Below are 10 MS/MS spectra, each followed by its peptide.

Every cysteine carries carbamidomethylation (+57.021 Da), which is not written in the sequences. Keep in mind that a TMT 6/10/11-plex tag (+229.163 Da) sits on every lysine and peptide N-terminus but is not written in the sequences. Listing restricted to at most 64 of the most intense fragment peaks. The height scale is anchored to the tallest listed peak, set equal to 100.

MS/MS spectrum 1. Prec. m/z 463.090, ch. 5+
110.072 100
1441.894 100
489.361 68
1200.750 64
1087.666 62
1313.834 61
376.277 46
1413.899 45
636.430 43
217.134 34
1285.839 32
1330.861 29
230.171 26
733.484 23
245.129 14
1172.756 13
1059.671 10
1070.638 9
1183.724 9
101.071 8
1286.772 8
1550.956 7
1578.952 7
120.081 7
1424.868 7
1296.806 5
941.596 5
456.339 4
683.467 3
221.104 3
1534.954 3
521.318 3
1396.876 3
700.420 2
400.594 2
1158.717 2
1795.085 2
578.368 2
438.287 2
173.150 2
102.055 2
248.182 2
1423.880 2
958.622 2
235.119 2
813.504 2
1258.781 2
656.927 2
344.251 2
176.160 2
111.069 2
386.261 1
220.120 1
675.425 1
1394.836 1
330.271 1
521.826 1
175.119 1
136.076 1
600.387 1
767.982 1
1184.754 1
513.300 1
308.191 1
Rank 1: RGSAKELLQHPFLK
Estimated confidence: 0.99
Modifications: only the fixed ones; Calculated mass: 2310.4145 Da; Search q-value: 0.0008
Annotation: 101.071 [imm(Q)] | 102.055 [imm(E)] | 110.072 [imm(H)] | 120.081 [imm(F)] | 217.134 [int PF-CO] | 230.171 [tag ion] | 235.119 [int HP] | 245.129 [int PF] | 376.277 [y1] | 489.361 [y2] | 513.300 [b3-NH3] | 636.430 [y3] | 733.484 [y4] | 941.596 [b5-NH3] | 958.622 [b5] | 1059.671 [a6] | 1070.638 [b6-NH3] | 1087.666 [b6] | 1172.756 [a7] | 1183.724 [b7-NH3] | 1200.750 [b7] | 1285.839 [a8] | 1296.806 [b8-NH3] | 1313.834 [b8] | 1413.899 [a9] | 1423.880 [b9-H2O] | 1424.868 [b9-NH3] | 1441.894 [b9] | 1550.956 [a10] | 1578.952 [b10]

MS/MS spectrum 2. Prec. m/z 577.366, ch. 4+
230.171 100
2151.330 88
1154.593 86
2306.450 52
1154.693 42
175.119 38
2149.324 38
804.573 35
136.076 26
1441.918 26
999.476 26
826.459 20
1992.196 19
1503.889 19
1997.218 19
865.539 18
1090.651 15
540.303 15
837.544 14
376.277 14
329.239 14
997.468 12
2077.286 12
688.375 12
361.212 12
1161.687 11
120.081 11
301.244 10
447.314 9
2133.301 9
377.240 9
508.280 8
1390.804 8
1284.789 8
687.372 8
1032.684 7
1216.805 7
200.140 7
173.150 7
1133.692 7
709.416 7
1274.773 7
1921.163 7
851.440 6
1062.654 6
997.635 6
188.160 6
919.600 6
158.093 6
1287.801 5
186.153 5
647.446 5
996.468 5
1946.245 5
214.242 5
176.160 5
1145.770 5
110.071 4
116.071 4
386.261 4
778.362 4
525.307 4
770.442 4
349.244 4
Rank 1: MFKPQALLDKAK
Estimated confidence: 0.99
Modifications: only the fixed ones; Calculated mass: 2305.4367 Da; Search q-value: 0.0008
Annotation: 120.081 [imm(F)] | 230.171 [tag ion] | 361.212 [b1] | 376.277 [y1] | 447.314 [y2] | 508.280 [b2] | 804.573 [y3] | 837.544 [a3] | 865.539 [b3] | 919.600 [y4] | 1032.684 [y5] | 1062.654 [a5] | 1090.651 [b5] | 1133.692 [a6] | 1145.770 [y6] | 1161.687 [b6] | 1216.805 [y7] | 1274.773 [b7] | 1441.918 [y9] | 1946.245 [y11] | 2306.450 [precursor]

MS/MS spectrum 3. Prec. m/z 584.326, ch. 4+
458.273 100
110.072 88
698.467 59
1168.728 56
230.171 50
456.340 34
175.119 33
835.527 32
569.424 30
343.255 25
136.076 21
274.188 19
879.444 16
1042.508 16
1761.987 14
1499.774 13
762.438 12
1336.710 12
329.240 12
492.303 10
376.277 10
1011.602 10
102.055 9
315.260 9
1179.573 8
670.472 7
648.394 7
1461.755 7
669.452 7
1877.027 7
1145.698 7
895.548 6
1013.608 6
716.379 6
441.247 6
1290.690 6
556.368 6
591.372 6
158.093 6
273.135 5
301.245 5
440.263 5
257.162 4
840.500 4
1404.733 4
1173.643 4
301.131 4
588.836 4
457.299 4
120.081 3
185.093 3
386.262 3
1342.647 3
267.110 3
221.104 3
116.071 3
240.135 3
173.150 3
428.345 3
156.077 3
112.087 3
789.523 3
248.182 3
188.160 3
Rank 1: ILLEHYYKENDPSVR
Estimated confidence: 0.99
Modifications: only the fixed ones; Calculated mass: 2333.2785 Da; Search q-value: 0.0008
Annotation: 102.055 [imm(E)] | 110.072 [imm(H)] | 112.087 [imm(R-NH3)] | 136.076 [imm(Y)] | 158.093 [y1-NH3] | 175.119 [y1] | 185.093 [int PS] | 230.171 [tag ion] | 257.162 [y2-NH3] | 267.110 [int EH] | 273.135 [int HY-CO] | 274.188 [y2] | 301.131 [int HY] | 315.260 [a1] | 343.255 [b1] | 428.345 [a2] | 440.263 [y4-H2O] | 441.247 [y4-NH3] | 456.340 [b2] | 458.273 [y4] | 569.424 [b3] | 670.472 [a4] | 698.467 [b4] | 716.379 [int KEND] | 835.527 [b5] | 1173.643 [y8] | 1336.710 [y9] | 1499.774 [y10] | 1761.987 [b10] | 1877.027 [b11]

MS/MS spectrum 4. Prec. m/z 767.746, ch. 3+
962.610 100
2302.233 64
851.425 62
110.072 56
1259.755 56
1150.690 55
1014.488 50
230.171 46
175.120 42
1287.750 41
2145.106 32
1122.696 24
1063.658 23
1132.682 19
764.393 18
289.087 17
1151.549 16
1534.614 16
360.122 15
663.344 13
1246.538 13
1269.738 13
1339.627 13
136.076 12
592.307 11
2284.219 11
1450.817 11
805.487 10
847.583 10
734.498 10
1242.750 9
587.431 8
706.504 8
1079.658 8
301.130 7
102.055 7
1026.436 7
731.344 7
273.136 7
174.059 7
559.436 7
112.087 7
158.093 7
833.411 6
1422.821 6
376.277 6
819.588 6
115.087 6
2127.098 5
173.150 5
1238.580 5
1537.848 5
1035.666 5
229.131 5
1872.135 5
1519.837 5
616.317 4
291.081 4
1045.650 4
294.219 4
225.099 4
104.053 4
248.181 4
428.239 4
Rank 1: KFLDTSHYSTAGSSSVR
Estimated confidence: 0.99
Modifications: only the fixed ones; Calculated mass: 2300.2167 Da; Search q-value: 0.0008
Annotation: 110.072 [imm(H)] | 112.087 [imm(R-NH3)] | 136.076 [imm(Y)] | 158.093 [y1-NH3] | 175.120 [y1] | 225.099 [int SH] | 230.171 [tag ion] | 273.136 [int HY-CO] | 294.219 [b1++] | 301.130 [int HY] | 559.436 [a1] | 587.431 [b1] | 592.307 [y6] | 663.344 [y7] | 706.504 [a2] | 734.498 [b2] | 764.393 [y8] | 819.588 [a3] | 833.411 [y9-H2O] | 847.583 [b3] | 851.425 [y9] | 962.610 [b4] | 1014.488 [y10] | 1035.666 [a5] | 1045.650 [b5-H2O] | 1063.658 [b5] | 1122.696 [a6] | 1132.682 [b6-H2O] | 1150.690 [b6] | 1151.549 [y11] | 1238.580 [y12] | 1259.755 [a7] | 1269.738 [b7-H2O] | 1287.750 [b7] | 1339.627 [y13] | 1422.821 [a8] | 1450.817 [b8] | 1519.837 [b9-H2O] | 1537.848 [b9]

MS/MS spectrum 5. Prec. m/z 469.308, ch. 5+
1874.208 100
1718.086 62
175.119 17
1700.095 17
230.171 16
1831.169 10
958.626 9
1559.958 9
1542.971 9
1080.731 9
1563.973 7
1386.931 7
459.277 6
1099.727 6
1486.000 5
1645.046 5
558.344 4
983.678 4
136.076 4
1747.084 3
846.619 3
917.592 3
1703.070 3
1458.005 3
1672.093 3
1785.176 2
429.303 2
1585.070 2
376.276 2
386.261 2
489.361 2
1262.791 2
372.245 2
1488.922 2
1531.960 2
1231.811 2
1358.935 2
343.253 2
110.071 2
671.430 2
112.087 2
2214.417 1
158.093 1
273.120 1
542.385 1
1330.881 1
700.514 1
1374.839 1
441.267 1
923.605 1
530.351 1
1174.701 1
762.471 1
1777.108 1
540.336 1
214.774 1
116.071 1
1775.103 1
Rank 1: AASVIAKYPHKIK
Estimated confidence: 0.90
Modifications: only the fixed ones; Calculated mass: 2341.5021 Da; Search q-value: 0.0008
Annotation: 110.071 [imm(H)] | 136.076 [imm(Y)] | 230.171 [tag ion] | 372.245 [b2] | 376.276 [y1] | 441.267 [b3-H2O] | 459.277 [b3] | 489.361 [y2] | 530.351 [a4] | 540.336 [b4-H2O] | 558.344 [b4] | 671.430 [b5] | 846.619 [y3] | 983.678 [y4] | 1080.731 [y5] | 1099.727 [b7] | 1262.791 [b8] | 1672.093 [y8] | 1785.176 [y9]

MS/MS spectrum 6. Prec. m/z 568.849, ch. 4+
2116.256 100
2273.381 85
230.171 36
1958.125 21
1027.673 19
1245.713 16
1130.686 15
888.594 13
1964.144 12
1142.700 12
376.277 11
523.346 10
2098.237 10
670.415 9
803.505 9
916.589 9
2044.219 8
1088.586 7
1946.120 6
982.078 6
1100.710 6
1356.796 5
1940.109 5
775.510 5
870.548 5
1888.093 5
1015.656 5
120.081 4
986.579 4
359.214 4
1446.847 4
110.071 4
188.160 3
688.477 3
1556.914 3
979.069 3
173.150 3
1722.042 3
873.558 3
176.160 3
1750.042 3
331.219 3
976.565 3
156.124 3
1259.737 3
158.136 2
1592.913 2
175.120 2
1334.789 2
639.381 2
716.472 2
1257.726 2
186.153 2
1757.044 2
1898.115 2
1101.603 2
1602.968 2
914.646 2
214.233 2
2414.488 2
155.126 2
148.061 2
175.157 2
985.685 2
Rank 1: EKSIVDDKFFK
Estimated confidence: 0.99
Modifications: only the fixed ones; Calculated mass: 2271.3650 Da; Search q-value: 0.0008
Annotation: 120.081 [imm(F)] | 230.171 [tag ion] | 331.219 [a1] | 359.214 [b1] | 376.277 [y1] | 523.346 [y2] | 670.415 [y3] | 688.477 [a2] | 716.472 [b2] | 775.510 [a3] | 803.505 [b3] | 888.594 [a4] | 916.589 [b4] | 1015.656 [b5] | 1027.673 [y4] | 1130.686 [b6] | 1142.700 [y5] | 1245.713 [b7] | 1257.726 [y6] | 1356.796 [y7] | 1556.914 [y9] | 1602.968 [b8] | 1722.042 [a9] | 1750.042 [b9]

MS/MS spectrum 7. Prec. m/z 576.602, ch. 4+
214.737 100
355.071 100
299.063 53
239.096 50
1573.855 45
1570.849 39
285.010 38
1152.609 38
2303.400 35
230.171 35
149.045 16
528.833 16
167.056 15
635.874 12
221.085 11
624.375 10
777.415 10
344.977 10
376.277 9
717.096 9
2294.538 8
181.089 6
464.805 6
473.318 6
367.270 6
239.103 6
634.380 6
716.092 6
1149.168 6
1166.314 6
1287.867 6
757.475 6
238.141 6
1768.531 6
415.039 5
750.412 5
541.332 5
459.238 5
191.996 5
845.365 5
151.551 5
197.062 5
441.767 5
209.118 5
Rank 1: KVNQQPNTSDKK
Estimated confidence: 0.90
Modifications: only the fixed ones; Calculated mass: 2302.3780 Da; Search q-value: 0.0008
Annotation: 230.171 [tag ion] | 367.270 [y2++] | 376.277 [y1] | 464.805 [b4++] | 528.833 [b5++] | 624.375 [y7++] | 634.380 [b7++] | 777.415 [b10-NH3++] | 1570.849 [b10] | 2303.400 [precursor]

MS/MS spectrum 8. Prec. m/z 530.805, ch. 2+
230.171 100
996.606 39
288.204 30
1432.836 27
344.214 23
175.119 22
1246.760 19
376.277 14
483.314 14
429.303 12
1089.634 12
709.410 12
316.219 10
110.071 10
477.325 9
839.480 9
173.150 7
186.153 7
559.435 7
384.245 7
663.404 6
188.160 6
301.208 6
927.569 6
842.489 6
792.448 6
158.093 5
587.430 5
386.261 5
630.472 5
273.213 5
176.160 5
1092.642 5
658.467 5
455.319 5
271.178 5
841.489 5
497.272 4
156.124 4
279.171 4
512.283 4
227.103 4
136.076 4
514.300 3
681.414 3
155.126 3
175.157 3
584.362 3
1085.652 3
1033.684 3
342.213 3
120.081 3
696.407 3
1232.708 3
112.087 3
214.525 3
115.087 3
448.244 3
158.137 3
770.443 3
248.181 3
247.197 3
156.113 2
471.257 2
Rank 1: AM(+15.99)VPELR
Estimated confidence: 0.90
Modifications: oxidation on M2; Calculated mass: 1059.5950 Da; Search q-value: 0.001
Annotation: 112.087 [imm(R-NH3)] | 158.093 [y1-NH3] | 175.119 [y1] | 230.171 [tag ion] | 271.178 [y2-NH3] | 273.213 [a1] | 288.204 [y2] | 301.208 [b1] | 384.245 [b2-CH4SO] | 448.244 [b2] | 483.314 [b3-CH4SO] | 497.272 [y4-NH3] | 514.300 [y4] | 696.407 [y6-CH4SO] | 709.410 [b5-CH4SO]

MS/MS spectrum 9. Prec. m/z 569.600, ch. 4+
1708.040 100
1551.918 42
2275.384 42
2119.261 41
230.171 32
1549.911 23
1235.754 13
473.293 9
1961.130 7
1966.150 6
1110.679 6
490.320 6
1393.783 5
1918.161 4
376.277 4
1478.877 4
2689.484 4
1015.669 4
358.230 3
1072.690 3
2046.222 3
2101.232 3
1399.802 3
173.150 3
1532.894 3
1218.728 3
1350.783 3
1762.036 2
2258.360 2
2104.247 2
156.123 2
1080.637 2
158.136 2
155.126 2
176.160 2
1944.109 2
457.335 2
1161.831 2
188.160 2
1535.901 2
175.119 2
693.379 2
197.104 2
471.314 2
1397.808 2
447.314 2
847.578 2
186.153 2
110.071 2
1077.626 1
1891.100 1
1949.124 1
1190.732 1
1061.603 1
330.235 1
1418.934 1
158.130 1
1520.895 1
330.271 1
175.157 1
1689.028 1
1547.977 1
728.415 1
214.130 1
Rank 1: QLQEEQEKKAK
Estimated confidence: 0.90
Modifications: only the fixed ones; Calculated mass: 2274.3719 Da; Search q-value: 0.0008
Annotation: 230.171 [tag ion] | 330.235 [a1] | 358.230 [b1] | 376.277 [y1] | 447.314 [y2] | 471.314 [b2] | 728.415 [b4] | 1161.831 [y4] | 1418.934 [y6] | 1547.977 [y7] | 1918.161 [y10] | 2275.384 [precursor]

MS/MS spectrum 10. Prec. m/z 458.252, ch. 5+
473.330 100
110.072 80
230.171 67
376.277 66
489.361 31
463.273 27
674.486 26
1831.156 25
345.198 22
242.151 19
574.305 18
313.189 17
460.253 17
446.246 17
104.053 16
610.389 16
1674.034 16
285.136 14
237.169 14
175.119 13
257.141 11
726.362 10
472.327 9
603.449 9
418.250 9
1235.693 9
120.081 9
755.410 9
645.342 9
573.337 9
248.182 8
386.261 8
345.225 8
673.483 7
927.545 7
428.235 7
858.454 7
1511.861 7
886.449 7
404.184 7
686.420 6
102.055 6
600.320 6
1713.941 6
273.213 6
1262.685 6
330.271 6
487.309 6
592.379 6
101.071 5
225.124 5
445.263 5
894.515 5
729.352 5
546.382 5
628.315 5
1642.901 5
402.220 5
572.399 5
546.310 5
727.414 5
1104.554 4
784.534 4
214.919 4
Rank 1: DTQAMKEMHFHPK
Estimated confidence: 0.99
Modifications: only the fixed ones; Calculated mass: 2286.2222 Da; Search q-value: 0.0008
Annotation: 101.071 [imm(Q)] | 102.055 [imm(E)] | 104.053 [imm(M)] | 110.072 [imm(H)] | 120.081 [imm(F)] | 230.171 [tag ion] | 237.169 [y2++] | 257.141 [int HF-CO] | 285.136 [int HF] | 345.198 [b1] | 376.277 [y1] | 418.250 [a2] | 428.235 [b2-H2O] | 446.246 [b2] | 473.330 [y2] | 487.309 [int KE] | 546.310 [a3] | 574.305 [b3] | 592.379 [y3-H2O] | 610.389 [y3] | 628.315 [b4-NH3] | 645.342 [b4] | 755.410 [int KEMH] | 894.515 [y5] | 1262.685 [b7] | 1511.861 [y8] | 1642.901 [y9] | 1713.941 [y10]

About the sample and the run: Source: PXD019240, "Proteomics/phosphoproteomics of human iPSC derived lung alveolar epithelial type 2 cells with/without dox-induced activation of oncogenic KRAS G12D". Material from Homo sapiens was analysed. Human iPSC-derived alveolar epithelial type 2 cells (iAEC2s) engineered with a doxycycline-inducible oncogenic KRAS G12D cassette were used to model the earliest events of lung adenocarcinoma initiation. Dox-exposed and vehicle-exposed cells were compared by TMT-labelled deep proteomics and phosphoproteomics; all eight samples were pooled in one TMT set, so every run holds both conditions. The enzyme used for digestion was trypsin. For these measurements the instrument was Q Exactive HF-X. The peak lists were processed by MaxQuant, which moves fragments of known charge to their 1+ m/z.